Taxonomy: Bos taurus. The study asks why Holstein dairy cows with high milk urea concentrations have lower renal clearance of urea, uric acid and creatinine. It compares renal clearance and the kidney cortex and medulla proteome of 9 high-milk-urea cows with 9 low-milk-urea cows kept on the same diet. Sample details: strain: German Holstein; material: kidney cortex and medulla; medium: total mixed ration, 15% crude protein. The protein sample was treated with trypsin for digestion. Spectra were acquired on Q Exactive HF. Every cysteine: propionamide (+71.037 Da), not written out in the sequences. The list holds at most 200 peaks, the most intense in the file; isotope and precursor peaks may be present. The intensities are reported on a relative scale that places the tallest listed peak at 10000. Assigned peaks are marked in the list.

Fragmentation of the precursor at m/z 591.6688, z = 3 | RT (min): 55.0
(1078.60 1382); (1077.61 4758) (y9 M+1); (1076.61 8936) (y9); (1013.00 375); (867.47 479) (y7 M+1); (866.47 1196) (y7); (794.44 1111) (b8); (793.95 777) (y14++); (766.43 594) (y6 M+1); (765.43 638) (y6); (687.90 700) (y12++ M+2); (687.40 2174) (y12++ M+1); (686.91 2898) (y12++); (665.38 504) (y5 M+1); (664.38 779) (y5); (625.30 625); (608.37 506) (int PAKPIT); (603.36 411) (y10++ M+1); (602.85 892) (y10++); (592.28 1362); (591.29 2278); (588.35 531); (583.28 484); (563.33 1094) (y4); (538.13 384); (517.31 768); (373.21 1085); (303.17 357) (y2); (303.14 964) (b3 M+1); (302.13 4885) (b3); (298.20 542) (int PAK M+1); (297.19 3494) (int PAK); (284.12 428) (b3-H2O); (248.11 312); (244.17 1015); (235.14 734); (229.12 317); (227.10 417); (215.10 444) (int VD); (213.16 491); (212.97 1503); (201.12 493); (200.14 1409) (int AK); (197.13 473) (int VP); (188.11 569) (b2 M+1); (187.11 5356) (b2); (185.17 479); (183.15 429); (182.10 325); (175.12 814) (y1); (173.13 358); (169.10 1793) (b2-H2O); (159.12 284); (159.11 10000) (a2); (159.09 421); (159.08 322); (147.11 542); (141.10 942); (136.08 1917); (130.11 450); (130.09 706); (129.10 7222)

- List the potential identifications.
  SVDVPAKPITTTFLQR [0.99]

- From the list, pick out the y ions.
  y1, y2, y4, y5, y6, y7, y9, y10, y12 and y14.

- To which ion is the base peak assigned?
  mz=159.11; ion=a2; description=the first 2 residues (SV), charge 1+, minus CO

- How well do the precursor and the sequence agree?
  Error +0.8 ppm vs. calculated m/z 591.6684.